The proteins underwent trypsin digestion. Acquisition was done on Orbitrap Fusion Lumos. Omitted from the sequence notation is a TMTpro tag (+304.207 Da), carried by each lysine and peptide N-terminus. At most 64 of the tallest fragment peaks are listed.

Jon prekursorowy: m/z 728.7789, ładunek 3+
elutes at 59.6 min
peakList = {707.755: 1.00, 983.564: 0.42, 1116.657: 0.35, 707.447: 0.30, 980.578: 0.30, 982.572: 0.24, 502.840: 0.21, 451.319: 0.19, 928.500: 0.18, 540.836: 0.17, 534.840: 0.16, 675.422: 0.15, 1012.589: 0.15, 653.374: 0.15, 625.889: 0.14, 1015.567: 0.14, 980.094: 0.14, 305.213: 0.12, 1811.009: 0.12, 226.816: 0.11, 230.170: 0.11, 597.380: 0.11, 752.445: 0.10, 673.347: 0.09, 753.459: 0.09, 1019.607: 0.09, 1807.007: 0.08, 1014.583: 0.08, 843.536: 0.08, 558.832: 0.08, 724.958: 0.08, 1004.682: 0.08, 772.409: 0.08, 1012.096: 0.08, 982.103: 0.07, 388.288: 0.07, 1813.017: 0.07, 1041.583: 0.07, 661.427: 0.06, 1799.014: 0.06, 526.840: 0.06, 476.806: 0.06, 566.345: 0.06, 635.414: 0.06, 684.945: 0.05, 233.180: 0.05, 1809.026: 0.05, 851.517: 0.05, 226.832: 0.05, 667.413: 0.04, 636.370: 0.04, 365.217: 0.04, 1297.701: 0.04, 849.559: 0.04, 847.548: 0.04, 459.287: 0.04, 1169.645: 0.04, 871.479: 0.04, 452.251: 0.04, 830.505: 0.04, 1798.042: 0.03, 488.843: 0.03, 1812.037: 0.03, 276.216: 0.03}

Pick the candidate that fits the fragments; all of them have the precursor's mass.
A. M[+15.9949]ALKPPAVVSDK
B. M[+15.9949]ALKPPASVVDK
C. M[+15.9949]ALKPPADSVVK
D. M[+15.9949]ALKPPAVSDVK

Selected: A, M[+15.9949]ALKPPAVVSDK. Count of matched b and y ions: 12 for A, 10 for B, 9 for C and 10 for D.

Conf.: confident
Assigned peaks: 451.32 [y1], 566.35 [y2], 653.37 [y3], 752.45 [y4], 851.52 [y5], 1019.61 [y7], 1116.66 [y8], 558.83 [y8++], 452.25 [b1], 636.37 [b3], 534.84 [b4++], 667.41 [b7++], 459.29 [b2-CH4SO], 707.45 [precursor-CH4SO+++], 305.21 [intact tag]